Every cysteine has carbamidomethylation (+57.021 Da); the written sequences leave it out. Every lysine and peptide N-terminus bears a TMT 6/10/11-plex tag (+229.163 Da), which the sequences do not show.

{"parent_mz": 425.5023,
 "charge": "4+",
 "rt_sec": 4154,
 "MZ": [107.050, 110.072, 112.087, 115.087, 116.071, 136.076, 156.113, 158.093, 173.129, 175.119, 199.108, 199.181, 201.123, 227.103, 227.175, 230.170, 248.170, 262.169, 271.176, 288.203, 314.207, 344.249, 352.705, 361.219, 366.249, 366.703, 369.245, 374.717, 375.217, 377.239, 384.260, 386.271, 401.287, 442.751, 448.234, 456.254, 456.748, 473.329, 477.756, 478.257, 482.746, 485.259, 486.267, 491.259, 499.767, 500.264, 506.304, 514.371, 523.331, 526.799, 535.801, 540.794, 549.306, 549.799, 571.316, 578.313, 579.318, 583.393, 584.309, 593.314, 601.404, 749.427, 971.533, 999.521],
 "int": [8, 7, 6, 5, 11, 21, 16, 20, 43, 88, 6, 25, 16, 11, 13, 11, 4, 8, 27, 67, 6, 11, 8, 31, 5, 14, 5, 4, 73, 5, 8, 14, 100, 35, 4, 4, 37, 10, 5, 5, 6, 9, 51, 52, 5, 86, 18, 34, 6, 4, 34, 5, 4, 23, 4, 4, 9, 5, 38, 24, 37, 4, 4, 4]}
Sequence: RHPEYSVSLLLR (almost certain, 99%)
Mods: only the fixed ones | Chemical formula: C74[13C]4H128N21[15N]O20 | Calculated mass: 1697.9780 Da | Precursor error: +1.2 ppm | Explained intensity: 76% | Backbone bonds with an ion: 10 of 11 | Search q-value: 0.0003 | Protein match: Albumin (ALB, P49064) | Protein positions: 361-372 | Precursor neutral mass: 1697.980 Da
Peaks accounted for: [(110.072, "imm H"), (112.087, "imm R-NH3"), (136.076, "imm Y"), (158.093, "y1-NH3"), (173.129, "int. SL-CO"), (175.119, "y1"), (199.108, "int. PE-CO"), (199.181, "int. LL-CO"), (201.123, "int. SL"), (227.103, "int. PE"), (227.175, "int. LL"), (230.170, "intact tag"), (262.169, "b2++"), (271.176, "y2-NH3"), (288.203, "y2"), (314.207, "int. SLL"), (366.703, "b4-NH3++"), (375.217, "b4++"), (384.260, "y3-NH3"), (386.271, "b1"), (401.287, "y3"), (448.234, "b5-NH3++"), (456.748, "b5++"), (491.259, "b6-H2O++"), (500.264, "b6++"), (506.304, "b2-NH3"), (514.371, "y4"), (523.331, "b2"), (540.794, "b7-H2O++"), (549.799, "b7++"), (583.393, "y5-H2O"), (584.309, "b8-H2O++"), (593.314, "b8++"), (601.404, "y5"), (749.427, "b4"), (971.533, "a6"), (999.521, "b6")]

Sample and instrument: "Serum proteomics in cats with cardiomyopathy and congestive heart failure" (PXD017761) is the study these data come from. This sample is of Felis catus origin. The sample: material: serum. The digest was prepared with trypsin. The mass spectrometer was Q Exactive.